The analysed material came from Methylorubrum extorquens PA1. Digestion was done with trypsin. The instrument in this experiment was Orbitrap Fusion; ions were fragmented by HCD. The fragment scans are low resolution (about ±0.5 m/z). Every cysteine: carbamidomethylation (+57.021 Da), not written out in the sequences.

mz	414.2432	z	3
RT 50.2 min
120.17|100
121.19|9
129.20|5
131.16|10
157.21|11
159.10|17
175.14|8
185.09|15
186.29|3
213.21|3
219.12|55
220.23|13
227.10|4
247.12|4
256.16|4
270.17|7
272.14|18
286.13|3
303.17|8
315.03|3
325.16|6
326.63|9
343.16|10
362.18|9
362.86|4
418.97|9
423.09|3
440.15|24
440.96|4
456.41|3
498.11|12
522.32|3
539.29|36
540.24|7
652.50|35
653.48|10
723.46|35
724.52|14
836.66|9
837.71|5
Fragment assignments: 175.14 y1+ +R, 303.17 y2+ +Q, 440.15 y3+ +H, 539.29 y4+ +V, 270.17 y4++, 652.50 y5+ +L, 326.63 y5++, 723.46 y6+ +A, 362.18 y6++, 836.66 y7+ +L, 418.97 y7++, 498.11 y9++ +SA, 247.12 b2+ +FV, 157.21 y1-H2O+, 522.32 y4-NH3+, 219.12 a2+, 120.17 imm F, 440.96 y3+ isotope, 540.24 y4+ isotope, 653.48 y5+ isotope, 724.52 y6+ isotope, 837.71 y7+ isotope
Putative peptide: FVSALALVHQR [very strong]
Mods: none; Monoisotopic mass: 1239.7088 Da; Intensity explained: 76%; Bond coverage: 8 of 10; Observed mass: 1239.708 Da; Order taken from the database: F1-V2, S3-A4